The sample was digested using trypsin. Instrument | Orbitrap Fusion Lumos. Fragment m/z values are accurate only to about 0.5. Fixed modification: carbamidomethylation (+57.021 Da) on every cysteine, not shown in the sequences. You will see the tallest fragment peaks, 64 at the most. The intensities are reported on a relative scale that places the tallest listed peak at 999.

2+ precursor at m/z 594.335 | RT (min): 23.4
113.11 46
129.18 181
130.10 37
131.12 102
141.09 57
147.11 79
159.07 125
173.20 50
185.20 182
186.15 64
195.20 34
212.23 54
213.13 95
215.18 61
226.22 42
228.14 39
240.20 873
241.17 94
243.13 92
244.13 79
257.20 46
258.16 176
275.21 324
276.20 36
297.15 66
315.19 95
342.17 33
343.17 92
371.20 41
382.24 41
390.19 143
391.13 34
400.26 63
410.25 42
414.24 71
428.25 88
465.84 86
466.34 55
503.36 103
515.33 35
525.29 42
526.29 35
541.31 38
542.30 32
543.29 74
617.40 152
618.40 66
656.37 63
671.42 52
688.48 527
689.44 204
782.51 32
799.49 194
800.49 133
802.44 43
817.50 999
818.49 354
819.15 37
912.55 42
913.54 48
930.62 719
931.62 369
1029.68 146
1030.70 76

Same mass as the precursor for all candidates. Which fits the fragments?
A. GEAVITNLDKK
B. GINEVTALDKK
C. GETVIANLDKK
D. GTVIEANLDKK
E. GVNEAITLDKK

Chosen: D (GTVIEANLDKK).

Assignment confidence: 0.99
Marked peaks: y1-H2O at 129.18, a2 at 131.12, b2-H2O at 141.09, y1 at 147.11, b2 at 159.07, b3-H2O at 240.20, y2-H2O at 257.20, b3 at 258.16, y2 at 275.21, a4 at 343.17, b4 at 371.20, y3 at 390.19, y3 isotope at 391.13, y8^2 at 465.84, y4 at 503.36, y9^2 at 515.33, y5 at 617.40, y5 isotope at 618.40, y6-NH3 at 671.42, y6 at 688.48, y6 isotope at 689.44, y7-H2O at 799.49, y7 at 817.50, y7 isotope at 818.49, y8-H2O at 912.55, y8 at 930.62, y8 isotope at 931.62, y9 at 1029.68, y9 isotope at 1030.70